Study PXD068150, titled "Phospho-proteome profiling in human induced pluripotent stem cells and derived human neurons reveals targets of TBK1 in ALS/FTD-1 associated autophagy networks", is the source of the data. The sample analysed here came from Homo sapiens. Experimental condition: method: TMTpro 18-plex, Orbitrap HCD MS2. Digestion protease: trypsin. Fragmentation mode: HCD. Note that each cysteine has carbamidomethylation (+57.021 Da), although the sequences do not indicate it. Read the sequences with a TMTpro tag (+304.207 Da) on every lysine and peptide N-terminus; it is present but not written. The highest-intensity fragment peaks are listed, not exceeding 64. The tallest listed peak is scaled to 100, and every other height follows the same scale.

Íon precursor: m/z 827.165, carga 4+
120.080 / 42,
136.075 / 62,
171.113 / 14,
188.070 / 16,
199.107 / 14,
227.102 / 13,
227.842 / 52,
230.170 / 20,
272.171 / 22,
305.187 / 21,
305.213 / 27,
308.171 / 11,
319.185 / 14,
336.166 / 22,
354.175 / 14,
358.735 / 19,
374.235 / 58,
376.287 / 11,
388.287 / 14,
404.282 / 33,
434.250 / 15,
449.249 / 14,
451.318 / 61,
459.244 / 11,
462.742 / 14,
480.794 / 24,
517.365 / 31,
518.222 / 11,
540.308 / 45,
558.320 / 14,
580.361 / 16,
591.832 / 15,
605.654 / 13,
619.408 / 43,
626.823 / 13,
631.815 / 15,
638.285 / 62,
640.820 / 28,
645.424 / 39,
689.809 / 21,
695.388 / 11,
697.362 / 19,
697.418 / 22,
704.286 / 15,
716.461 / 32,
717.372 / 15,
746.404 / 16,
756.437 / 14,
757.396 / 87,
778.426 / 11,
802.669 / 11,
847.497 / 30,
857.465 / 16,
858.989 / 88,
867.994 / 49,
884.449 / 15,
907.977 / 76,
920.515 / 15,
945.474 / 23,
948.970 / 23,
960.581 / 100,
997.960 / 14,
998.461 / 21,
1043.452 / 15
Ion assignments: 120.080 F immonium, 305.213 cleaved tag, 336.166 int(PTH), 449.249 int(LPTH), 451.318 y1, 480.794 y6^2+, 605.654 y13^3+, 619.408 y3, 638.285 b3-H3PO4, 640.820 b9-H3PO4^2+, 689.809 b9^2+, 697.362 b10-H3PO4^2+, 697.418 y10-H3PO4^2+, 746.404 y10^2+, 802.669 precursor-H3PO4^4+, 857.465 y20^3+, 858.989 y13-H3PO4^2+, 907.977 y13^2+, 945.474 y22^3+, 960.581 y6, 1043.452 b6
Putative IDs: {"S(ph)PS(ph)PPLPTHIPPEPPRT(ph)PPFPAK": "85%"}
PTMs: phosphorylation on S1, phosphorylation on S3 and phosphorylation on T17 | Formula: C132[13C]14H230N31[15N]4O45P3 | Calculated mass: 3304.6349 Da | Bonds covered: 9 of 22 | Protein: Phosphatase and actin regulator 4 (PHACTR4, Q8IZ21) | Residues: 342-364 | Measured neutral mass: 3304.631 Da